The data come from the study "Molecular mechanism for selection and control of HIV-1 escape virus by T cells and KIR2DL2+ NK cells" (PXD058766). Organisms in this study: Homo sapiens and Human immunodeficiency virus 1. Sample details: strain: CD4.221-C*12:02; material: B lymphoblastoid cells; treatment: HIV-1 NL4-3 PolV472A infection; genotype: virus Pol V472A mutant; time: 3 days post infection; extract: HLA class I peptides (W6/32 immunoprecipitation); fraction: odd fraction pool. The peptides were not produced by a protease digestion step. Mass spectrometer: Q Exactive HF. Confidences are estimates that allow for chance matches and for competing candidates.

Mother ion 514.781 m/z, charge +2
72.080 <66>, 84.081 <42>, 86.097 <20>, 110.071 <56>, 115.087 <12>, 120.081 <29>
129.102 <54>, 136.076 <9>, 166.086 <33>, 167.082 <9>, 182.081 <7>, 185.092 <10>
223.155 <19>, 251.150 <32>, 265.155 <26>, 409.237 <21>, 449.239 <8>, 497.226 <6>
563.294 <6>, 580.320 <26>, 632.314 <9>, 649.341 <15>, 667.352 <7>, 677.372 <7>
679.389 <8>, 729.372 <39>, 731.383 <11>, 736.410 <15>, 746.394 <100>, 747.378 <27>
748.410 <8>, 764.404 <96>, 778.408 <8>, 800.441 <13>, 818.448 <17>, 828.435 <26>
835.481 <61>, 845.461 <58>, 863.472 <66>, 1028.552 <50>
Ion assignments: {"72.080": "immonium V", "84.081": "immonium K-NH3", "86.097": "immonium L/I", "110.071": "immonium H", "120.081": "immonium F", "166.086": "y1", "167.082": "int(PS-H2O)", "185.092": "int(PS)", "223.155": "a2", "251.150": "b2", "265.155": "y2", "449.239": "y4", "563.294": "b5-NH3", "580.320": "b5", "677.372": "b6", "736.410": "a7", "746.394": "b7-H2O", "747.378": "b7-NH3", "764.404": "b7", "778.408": "y7", "835.481": "a8", "845.461": "b8-H2O", "863.472": "b8", "1028.552": "parent"}
Rank 1: HLKSNPSVF
Reliability: confident
Could also be: none found
Modified residues: none | Molecular formula: C47H73N13O13 | Share of listed intensity explained: 77% | Cleavages seen: 5 of 8 | Protein: Proteasome assembly chaperone 1 (PSMG1, O95456) | Protein positions: 125-133 | Order not fixed by the main ion series: H1-L2, K3-N5